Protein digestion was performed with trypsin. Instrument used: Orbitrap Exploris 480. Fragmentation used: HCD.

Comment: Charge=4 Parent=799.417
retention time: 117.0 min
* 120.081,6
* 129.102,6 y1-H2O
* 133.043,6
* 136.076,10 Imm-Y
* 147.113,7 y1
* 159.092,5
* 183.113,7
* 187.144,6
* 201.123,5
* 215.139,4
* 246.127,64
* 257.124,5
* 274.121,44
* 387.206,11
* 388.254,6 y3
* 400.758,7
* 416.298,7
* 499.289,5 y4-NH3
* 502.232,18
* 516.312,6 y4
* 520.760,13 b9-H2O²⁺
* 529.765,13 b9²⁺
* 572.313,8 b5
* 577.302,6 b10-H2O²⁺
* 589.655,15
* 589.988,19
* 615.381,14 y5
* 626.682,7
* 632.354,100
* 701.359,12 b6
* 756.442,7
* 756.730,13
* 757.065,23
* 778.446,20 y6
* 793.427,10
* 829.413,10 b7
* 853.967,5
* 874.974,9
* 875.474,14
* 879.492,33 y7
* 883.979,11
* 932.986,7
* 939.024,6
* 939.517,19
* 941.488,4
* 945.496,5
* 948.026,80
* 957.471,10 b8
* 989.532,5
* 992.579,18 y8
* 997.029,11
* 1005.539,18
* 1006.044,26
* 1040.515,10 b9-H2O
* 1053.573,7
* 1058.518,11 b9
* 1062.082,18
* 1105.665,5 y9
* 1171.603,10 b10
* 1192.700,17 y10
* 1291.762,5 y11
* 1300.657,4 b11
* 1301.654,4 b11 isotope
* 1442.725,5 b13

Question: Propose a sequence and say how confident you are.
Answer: SRSQLEQQTIEAASTSDAVSLITYVQQLK
P(correct): 0.99

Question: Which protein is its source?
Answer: Dynein heavy chain, cytoplasmic (LOC113503403, A0A7E5WLB6), residues 1142 to 1170.

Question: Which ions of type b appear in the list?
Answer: b5, b6, b7, b8, b9, b10, b11 and b13.

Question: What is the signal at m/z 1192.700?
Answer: m/z 1192.700 is due to y10, that is, the last 10 residues (SLITYVQQLK), charge 1+.

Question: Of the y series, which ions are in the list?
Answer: y1, y3, y4, y5, y6, y7, y8, y9, y10 and y11.